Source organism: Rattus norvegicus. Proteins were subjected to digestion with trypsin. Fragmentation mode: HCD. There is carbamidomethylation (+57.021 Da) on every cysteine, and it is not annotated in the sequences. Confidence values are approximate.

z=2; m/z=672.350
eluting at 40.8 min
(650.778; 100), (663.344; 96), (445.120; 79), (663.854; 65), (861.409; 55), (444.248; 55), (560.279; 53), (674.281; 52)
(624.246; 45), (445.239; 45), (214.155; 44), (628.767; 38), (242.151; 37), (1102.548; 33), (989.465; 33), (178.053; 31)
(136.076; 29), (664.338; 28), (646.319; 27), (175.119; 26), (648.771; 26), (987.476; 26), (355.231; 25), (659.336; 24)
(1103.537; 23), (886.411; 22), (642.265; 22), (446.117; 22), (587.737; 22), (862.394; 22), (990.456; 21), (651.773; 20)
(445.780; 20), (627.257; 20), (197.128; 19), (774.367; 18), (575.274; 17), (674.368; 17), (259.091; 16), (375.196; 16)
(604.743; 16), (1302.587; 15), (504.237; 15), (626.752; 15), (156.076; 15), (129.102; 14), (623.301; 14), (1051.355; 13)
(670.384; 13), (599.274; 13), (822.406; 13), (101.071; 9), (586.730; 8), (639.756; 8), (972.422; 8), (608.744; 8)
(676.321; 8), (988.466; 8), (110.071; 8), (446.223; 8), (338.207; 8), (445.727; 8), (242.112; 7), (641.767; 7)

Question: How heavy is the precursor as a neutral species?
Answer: First m/z − 1.00728, then × 2: 1342.685 Da.

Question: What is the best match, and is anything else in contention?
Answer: QLLQSQAAEAER (99%)

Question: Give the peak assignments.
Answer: 101.071 -> a(1) | 175.119 -> y(1) | 214.155 -> a(2) | 242.151 -> b(2) | 338.207 -> b(3)-NH3 | 355.231 -> b(3) | 375.196 -> y(3) | 504.237 -> y(4) | 575.274 -> y(5) | 646.319 -> y(6) | 663.344 -> prec-H2O++ | 774.367 -> y(7) | 861.409 -> y(8) | 972.422 -> y(9)-NH3 | 989.465 -> y(9) | 1102.548 -> y(10)

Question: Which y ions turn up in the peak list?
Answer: y1, y3, y4, y5, y6, y7, y8, y9 and y10.

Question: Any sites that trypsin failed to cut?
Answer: No.

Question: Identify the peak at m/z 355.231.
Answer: m/z 355.231 is due to b(3), that is, the first 3 residues (QLL), charge 1+.